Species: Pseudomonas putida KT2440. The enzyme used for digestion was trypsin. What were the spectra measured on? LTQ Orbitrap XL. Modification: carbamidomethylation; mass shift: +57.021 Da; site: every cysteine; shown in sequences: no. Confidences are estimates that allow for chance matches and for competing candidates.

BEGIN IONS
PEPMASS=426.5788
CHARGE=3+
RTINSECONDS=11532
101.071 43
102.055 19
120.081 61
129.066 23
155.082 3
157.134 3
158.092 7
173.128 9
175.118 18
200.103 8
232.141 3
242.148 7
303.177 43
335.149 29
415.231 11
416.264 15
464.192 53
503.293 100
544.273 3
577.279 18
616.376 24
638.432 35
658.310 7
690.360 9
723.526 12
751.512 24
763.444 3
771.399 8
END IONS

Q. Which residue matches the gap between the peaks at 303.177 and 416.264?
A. Taking the difference yields 113.087, in agreement with leucine or isoleucine (L/I), residue mass 113.084.

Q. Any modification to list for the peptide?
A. No.

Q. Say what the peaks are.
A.
175.118	y1
232.141	y2
303.177	y3
416.264	y4
503.293	y5
616.376	y6
763.444	y7
129.066	b2
200.103	b3
158.092	y1-NH3
101.071	a2
242.148	internal-LAG
120.081	imm(F)

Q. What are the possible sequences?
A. GAALTTFISLAGR [very strong]